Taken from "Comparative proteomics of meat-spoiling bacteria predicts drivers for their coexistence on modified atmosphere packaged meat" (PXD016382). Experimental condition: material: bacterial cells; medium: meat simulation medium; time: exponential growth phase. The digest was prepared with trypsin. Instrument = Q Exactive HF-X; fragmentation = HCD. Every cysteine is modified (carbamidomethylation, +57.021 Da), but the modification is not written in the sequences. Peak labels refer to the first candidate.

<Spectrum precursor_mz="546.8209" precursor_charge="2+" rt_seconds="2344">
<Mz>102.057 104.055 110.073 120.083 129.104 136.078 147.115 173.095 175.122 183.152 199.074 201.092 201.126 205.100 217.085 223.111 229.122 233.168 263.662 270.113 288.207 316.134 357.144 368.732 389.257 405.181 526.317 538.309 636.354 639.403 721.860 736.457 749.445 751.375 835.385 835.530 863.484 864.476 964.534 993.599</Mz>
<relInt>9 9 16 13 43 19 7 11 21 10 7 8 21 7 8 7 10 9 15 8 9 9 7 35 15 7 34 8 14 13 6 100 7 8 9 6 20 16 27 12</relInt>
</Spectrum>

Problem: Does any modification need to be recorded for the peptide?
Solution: None to report.

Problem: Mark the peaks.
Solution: y1 at 175.12; y2 at 288.21; y5 at 636.35; y6 at 749.45; y7 at 863.48; y8 at 964.53; p-NH3^2+ at 538.31; immonium F at 120.08

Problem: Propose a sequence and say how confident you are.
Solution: KTNLNSFLR (prob. 99%)

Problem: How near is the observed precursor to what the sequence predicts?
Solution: By calculation the m/z is 546.8116, which means an error of +16.9 ppm.

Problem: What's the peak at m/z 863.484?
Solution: The ion y7 gives the peak at m/z 863.484; it corresponds to the last 7 residues (NLNSFLR), charge 1+.

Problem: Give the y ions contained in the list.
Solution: y1, y2, y5, y6, y7 and y8.